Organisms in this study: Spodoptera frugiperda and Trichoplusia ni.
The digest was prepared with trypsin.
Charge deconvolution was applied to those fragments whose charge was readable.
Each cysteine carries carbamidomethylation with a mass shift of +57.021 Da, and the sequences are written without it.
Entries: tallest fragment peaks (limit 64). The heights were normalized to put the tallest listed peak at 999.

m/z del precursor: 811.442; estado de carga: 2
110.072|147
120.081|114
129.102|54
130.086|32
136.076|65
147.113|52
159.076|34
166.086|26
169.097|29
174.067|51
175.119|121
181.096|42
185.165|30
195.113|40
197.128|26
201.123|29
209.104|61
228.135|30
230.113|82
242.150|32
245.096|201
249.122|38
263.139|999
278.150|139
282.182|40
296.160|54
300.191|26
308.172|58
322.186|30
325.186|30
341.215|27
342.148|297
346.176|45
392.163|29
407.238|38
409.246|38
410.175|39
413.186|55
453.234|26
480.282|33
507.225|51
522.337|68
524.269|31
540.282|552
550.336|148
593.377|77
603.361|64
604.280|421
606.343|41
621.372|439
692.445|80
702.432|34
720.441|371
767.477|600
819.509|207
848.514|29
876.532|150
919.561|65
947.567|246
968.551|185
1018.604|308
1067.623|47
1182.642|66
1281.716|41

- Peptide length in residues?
  The peptide has 16 residues.

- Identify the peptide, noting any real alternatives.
  * VSLLHAVVGAAPPM[Oxidation]PF	0.99

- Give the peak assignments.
  y1+ 166.09, y2+ 263.14, y3+ 410.18, y4+ 507.23, y5+ 604.28, b3+ 300.19, b5+ 550.34, b6+ 621.37, b7+ 720.44, b8+ 819.51, b9+ 876.53, b10+ 947.57, b11+ 1018.60, y3-CH4SO+ 346.18, y3-H2O+ 392.16, y5-CH4SO+ 540.28, b2-H2O+ 169.10, b3-H2O+ 282.18, b6-H2O+ 603.36, b7-H2O+ 702.43, a5+ 522.34, a6+ 593.38, a7+ 692.45, internal PP 195.11, internal SL 201.12, internal HA 209.10, internal VGA 228.14, internal PM[Oxidation] 245.10, internal HAV 308.17, internal LHA 322.19, internal PPM[Oxidation] 342.15, internal HAVV 407.24, internal APPM[Oxidation] 413.19, imm H 110.07, imm F 120.08

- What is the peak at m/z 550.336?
  m/z 550.336 is labelled b5+, which refers to the first 5 residues (VSLLH), charge 1+.

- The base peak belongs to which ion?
  Peak m/z 263.139 -> y2+: the last 2 residues (PF), charge 1+.

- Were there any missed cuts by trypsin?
  It has none.

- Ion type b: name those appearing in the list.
  b3, b5, b6, b7, b8, b9, b10 and b11.